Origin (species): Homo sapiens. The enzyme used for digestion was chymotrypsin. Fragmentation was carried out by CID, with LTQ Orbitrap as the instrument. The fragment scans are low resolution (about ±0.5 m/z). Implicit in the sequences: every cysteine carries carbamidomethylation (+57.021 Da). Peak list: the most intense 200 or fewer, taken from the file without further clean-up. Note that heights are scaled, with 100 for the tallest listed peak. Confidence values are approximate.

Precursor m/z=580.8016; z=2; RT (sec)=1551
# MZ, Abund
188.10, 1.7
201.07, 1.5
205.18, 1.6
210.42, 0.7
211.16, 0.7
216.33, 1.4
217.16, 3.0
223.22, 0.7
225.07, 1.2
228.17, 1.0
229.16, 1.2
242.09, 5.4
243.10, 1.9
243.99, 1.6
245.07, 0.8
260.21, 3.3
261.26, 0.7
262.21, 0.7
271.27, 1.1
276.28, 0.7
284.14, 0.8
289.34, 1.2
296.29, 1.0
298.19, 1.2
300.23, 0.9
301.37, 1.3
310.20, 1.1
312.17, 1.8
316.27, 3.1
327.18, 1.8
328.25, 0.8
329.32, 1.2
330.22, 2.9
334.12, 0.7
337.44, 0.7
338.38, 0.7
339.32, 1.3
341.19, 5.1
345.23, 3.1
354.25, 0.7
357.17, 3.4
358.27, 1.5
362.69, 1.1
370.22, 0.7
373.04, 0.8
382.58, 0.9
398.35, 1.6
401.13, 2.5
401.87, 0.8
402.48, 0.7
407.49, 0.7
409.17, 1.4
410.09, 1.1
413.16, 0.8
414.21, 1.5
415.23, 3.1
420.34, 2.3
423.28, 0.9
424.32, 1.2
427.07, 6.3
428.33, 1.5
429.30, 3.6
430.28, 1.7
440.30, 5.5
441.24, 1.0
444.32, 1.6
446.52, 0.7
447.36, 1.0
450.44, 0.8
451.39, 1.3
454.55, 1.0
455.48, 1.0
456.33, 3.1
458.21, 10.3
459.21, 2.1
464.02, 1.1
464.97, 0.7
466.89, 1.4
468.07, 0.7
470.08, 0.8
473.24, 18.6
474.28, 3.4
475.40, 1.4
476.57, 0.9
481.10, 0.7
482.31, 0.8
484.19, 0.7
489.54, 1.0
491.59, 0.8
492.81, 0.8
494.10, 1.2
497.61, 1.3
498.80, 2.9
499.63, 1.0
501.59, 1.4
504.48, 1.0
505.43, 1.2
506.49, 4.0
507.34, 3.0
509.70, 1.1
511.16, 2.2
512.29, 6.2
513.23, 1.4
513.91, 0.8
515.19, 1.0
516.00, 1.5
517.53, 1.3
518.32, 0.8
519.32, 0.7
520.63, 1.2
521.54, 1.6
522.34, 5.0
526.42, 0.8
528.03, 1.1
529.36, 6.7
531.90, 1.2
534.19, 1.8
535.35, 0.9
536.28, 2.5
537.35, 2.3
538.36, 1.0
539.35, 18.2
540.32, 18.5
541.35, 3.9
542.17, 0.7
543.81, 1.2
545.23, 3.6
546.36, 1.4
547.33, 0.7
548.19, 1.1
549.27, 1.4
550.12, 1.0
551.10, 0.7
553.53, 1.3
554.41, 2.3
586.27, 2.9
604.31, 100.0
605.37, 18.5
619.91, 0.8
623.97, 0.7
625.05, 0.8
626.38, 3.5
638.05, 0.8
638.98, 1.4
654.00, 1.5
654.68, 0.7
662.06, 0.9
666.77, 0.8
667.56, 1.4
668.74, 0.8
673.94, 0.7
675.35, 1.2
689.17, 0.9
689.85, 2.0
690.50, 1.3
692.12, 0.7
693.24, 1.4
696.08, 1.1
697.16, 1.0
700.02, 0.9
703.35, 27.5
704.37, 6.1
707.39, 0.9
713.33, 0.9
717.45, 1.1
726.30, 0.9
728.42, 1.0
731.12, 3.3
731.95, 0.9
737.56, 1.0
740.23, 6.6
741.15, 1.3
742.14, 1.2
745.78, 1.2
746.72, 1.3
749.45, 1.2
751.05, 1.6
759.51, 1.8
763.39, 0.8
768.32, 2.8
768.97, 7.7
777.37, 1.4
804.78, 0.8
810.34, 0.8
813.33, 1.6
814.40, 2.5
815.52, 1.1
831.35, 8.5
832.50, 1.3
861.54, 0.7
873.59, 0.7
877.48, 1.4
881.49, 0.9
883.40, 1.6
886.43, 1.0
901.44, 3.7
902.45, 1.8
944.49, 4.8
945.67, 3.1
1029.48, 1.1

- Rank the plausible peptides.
  TDLQVPSCKL
ID confidence: high, 99%
Runners-up: nothing close

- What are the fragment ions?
  260.21	y(2) +KL
420.34	y(3) +C
604.31	y(5) +PS
703.35	y(6) +V
831.35	y(7) +Q
944.49	y(8) +L
473.24	y(8)++
217.16	b(2) +TD
330.22	b(3) +L
458.21	b(4) +Q
901.44	b(8)
242.09	y(2)-H2O
586.27	y(5)-H2O
814.40	y(7)-NH3
440.30	b(4)-H2O
539.35	b(5)-H2O
540.32	b(5)-NH3
626.38	a(6)
441.24	b(4)-H2O isotope
459.21	b(4) isotope
541.35	b(5)-NH3 isotope
605.37	y(5) isotope
704.37	y(6) isotope
815.52	y(7)-NH3 isotope
832.50	y(7) isotope
902.45	b(8) isotope
945.67	y(8) isotope

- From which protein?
  Apolipoprotein B-100 (APOB, P04114), residues 3754 to 3763.

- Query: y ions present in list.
  y2, y3, y5, y6, y7 and y8.

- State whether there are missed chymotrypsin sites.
  1 missed: after L3.